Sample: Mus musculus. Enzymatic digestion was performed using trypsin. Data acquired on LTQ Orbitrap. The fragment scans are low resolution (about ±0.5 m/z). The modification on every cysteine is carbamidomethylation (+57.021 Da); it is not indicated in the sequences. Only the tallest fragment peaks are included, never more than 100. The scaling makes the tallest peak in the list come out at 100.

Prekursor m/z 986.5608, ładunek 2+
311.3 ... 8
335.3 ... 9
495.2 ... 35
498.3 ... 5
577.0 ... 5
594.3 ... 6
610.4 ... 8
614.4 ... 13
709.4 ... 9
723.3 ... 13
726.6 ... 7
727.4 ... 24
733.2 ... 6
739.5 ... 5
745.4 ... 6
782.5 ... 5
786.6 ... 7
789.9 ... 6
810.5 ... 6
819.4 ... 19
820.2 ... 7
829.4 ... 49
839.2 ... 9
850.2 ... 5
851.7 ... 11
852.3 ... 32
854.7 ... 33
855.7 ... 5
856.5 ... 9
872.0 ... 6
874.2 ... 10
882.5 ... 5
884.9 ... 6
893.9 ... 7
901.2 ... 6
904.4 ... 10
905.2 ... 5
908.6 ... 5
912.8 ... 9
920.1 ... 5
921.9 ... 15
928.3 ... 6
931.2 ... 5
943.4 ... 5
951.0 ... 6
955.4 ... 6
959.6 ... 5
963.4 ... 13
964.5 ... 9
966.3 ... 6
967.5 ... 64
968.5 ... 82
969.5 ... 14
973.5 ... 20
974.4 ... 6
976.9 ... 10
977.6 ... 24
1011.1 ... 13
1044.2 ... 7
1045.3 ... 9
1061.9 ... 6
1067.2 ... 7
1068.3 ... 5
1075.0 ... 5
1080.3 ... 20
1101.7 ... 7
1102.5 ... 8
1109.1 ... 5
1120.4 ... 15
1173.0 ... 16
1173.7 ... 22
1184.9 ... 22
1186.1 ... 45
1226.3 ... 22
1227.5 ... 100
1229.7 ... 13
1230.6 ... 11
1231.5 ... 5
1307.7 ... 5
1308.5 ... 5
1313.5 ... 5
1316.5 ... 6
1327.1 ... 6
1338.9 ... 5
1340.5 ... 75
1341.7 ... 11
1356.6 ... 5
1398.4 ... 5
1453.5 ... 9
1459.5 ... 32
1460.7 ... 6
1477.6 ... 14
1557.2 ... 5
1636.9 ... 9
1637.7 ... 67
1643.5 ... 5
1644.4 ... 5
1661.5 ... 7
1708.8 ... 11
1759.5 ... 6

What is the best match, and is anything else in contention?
{"EK(+6.02)APSIIFIDELDAIGTK(+6.02)": "very high"}

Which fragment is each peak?
495.2 y5 | 723.3 y7 | 852.3 y8 | 967.5 y9 | 1080.3 y10 | 1227.5 y11 | 614.4 y11²⁺ | 1340.5 y12 | 1453.5 y13 | 1637.7 y15 | 819.4 y15²⁺ | 1708.8 y16 | 854.7 y16²⁺ | 921.9 y17²⁺ | 745.4 b7 | 1120.4 b10 | 1477.6 b13 | 874.2 b8-H2O | 1102.5 b10-H2O | 1459.5 b13-H2O | 727.4 b7-H2O or y13²⁺ | 977.6 precursor-H2O²⁺

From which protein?
26S proteasome regulatory subunit 6A (Psmc3, O88685), residues 280 to 297.

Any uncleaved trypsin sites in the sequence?
No, none.

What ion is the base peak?
The peak at m/z 1227.5 is the ion y11, which here means the last 11 residues (FIDELDAIGTK), charge 1+.